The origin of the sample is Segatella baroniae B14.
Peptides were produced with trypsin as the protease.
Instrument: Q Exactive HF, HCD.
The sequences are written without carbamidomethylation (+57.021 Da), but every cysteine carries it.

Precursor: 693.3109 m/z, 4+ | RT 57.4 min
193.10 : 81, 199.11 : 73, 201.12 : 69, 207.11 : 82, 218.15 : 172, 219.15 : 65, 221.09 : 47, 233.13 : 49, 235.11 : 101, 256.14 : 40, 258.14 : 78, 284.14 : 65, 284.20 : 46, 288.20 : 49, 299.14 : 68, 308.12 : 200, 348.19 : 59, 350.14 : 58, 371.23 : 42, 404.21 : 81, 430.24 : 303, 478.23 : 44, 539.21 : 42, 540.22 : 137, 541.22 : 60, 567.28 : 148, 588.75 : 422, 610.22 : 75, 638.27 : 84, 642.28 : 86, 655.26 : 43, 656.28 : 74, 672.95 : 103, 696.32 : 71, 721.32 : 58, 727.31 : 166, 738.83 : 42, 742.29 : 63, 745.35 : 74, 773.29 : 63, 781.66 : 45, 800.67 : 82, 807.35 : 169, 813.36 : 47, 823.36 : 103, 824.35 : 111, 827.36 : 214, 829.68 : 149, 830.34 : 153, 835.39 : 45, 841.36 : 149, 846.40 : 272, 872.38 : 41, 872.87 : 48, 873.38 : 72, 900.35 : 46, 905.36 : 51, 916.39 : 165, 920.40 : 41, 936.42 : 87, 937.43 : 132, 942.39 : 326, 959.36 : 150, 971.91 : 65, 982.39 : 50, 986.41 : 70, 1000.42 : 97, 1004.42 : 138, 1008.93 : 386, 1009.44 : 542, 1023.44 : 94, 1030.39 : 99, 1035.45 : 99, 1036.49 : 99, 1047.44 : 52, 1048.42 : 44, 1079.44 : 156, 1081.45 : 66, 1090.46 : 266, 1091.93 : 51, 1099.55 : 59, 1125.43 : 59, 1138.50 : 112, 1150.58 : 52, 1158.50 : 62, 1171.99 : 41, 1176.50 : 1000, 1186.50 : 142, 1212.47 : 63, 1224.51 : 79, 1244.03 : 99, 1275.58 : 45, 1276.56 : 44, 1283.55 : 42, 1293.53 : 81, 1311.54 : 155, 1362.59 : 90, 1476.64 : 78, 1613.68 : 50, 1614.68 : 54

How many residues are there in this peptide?
Length: 25 residues.

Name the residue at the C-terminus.
K, lysine.

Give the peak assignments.
218.15 y2 +AK | 404.21 y4 +GE | 567.28 y5 +Y | 284.14 y5^2 | 696.32 y6 +E | 827.36 y7 +M | 942.39 y8 +D | 1079.44 y9 +H | 540.22 y9^2 | 1176.50 y10 +P | 588.75 y10^2 | 1275.58 y11 +V | 1362.59 y12 +S | 1476.64 y13 +N | 738.83 y13^2 | 1613.68 y14 +H | 807.35 y14^2 | 872.87 y15^2 +M | 916.39 y16^2 +S | 1008.93 y18^2 +GQ | 672.95 y18^3 | 1090.46 y19^2 +Y | 727.31 y19^3 | 1171.99 y20^2 +Y | 781.66 y20^3 | 800.67 y21^3 +G | 1244.03 y22^2 +S | 829.68 y22^3 | 284.20 b3 +LGI | 371.23 b4 +S | 846.40 b16^2 | 201.12 y2-NH3 | 1158.50 y10-H2O | 971.91 y17-NH3^2 | 1000.42 y18-NH3^2 | 1081.45 y19-H2O^2 | 193.10 int GY-CO | 221.09 int GY | 258.14 int GIS | 308.12 int SGY | 350.14 int PHD | 610.22 int PHDME | 773.29 int PHDMEY | 873.38 y15^2 isotope | 1009.44 y18^2 isotope | 1614.68 y14 isotope

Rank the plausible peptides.
LGISGYYGQSMHNSVPHDMEYGEAK
Posterior probability: 0.99

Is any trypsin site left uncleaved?
No site was missed.